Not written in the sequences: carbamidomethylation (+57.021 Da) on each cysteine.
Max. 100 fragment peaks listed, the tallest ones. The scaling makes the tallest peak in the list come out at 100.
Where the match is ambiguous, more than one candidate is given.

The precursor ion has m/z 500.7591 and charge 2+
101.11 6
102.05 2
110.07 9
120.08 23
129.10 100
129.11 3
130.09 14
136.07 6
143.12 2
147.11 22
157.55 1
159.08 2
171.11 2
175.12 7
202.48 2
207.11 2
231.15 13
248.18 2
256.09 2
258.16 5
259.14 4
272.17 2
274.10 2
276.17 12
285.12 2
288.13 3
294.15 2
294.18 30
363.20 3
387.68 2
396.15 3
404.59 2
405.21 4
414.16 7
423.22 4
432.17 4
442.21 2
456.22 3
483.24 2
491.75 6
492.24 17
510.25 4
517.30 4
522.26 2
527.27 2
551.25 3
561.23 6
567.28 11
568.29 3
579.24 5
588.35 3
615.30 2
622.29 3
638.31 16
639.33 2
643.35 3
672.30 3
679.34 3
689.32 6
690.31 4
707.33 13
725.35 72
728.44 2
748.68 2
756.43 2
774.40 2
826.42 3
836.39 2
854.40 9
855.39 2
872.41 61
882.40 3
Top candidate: KFSETNFK, confident
Molecular formula: C46H69N11O14
Precursor neutral mass: 999.504 Da
Residues whose order the peaks leave open: T5-N6
Assignments: a1 (101.11), Imm-E (102.05), Imm-F (120.08), y1-18 (129.10), y1-17 (130.09), y1 (147.11), a2 (248.18), b2-18 (258.16), b2-17 (259.14), b2 (276.17), y2 (294.18), b3 (363.20), int. SETN (432.17), precursor-18(2+) (491.75), b4 (492.24), y5 (638.31), a6 (679.34), b6-18 (689.32), b6-17 (690.31), b6 (707.33), y6 (725.35), b7-18 (836.39), b7 (854.40), y7-17 (855.39), y7 (872.41)

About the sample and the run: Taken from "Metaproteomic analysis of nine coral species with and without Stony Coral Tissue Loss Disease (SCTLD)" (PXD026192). Proteolysis: trypsin. Acquisition instrument: Orbitrap Fusion Lumos.